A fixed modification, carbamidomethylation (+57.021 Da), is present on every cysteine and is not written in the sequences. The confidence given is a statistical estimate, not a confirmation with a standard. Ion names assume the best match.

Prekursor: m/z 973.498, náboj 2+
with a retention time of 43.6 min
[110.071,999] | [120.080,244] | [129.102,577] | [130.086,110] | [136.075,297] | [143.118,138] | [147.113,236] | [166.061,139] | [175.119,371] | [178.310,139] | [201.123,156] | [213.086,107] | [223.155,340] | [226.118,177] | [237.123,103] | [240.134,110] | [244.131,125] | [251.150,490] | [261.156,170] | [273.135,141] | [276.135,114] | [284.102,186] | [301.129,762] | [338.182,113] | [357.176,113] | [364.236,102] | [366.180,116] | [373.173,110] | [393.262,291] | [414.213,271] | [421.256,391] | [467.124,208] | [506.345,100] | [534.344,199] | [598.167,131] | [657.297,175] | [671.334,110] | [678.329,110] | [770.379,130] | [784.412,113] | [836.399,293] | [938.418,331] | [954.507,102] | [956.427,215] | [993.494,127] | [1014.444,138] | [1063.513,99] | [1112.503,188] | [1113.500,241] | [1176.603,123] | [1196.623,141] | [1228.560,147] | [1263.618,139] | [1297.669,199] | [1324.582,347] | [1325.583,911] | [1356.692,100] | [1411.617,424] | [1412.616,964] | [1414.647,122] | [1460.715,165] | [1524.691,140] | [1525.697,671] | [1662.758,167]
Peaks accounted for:
mz,ion
175.119,y1
671.334,y5
784.412,y6
954.507,y8
1196.623,y10
1297.669,y11
1460.715,y12
244.131,b2
373.173,b3
226.118,b2-H2O
110.071,immonium H
136.075,immonium Y
ID: DKELYTQNGILHMLDR (prob. 95%)
Modifications: none; Bonds covered: 9 of 15; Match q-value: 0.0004; From protein: RNA polymerase II subunit A C-terminal domain phosphatase SSU72 (SSU72, Q9NP77); Location: 72-87; Taxon: Homo sapiens

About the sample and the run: Sample organism: Homo sapiens. The sample: strain: HEK293T; material: cells; genotype: overexpression of Flag-tagged Amuc_2172; treatment: bait: Flag-Amuc_2172; extract: anti-Flag immunoprecipitation. Digested with trypsin. Setup: Orbitrap Fusion Lumos, HCD.